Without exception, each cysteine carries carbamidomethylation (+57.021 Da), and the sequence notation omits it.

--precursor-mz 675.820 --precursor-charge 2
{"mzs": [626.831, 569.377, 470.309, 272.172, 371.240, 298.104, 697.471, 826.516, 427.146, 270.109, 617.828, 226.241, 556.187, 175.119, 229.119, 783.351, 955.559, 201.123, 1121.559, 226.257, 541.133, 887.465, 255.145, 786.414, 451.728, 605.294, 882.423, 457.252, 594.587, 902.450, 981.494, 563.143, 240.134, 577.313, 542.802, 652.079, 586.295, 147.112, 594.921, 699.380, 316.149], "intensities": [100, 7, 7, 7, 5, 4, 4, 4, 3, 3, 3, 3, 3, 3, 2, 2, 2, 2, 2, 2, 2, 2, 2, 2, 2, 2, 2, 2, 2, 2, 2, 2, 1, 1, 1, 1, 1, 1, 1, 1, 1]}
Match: [+42.0106]-GS[+79.9663]EEEKVVVPR, probability 99%
Molecular formula: C54H92N15O23P
Monoisotopic mass: 1349.6228 Da
Share of listed intensity explained: 79%
Cleavages seen: 9 of 10
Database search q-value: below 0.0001
Observed mass: 1349.625 Da
Peak annotations: 175.12 = y1, 272.17 = y2, 371.24 = y3, 470.31 = y4, 569.38 = y5, 697.47 = y6, 826.52 = y7, 955.56 = y8, 542.80 = y9(2+), 255.15 = y2-NH3, 577.31 = y10-H3PO4(2+), 298.10 = b3-H3PO4, 427.15 = b4-H3PO4, 556.19 = b5-H3PO4, 783.35 = b7-H3PO4, 882.42 = b8-H3PO4, 981.49 = b9-H3PO4, 626.83 = precursor-H3PO4(2+)

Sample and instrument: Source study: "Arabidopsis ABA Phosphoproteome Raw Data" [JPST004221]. Species: Arabidopsis thaliana. Conditions of this sample: strain: Col-0; genotype: wild type; material: shoot; treatment: abscisic acid (ABA); dose: 50 µM; time: 90 min; extract: phosphopeptide enrichment (HAMMOC). Digestion of the proteins employed trypsin. Instrument used: Q Exactive. Fragmentation used: HCD.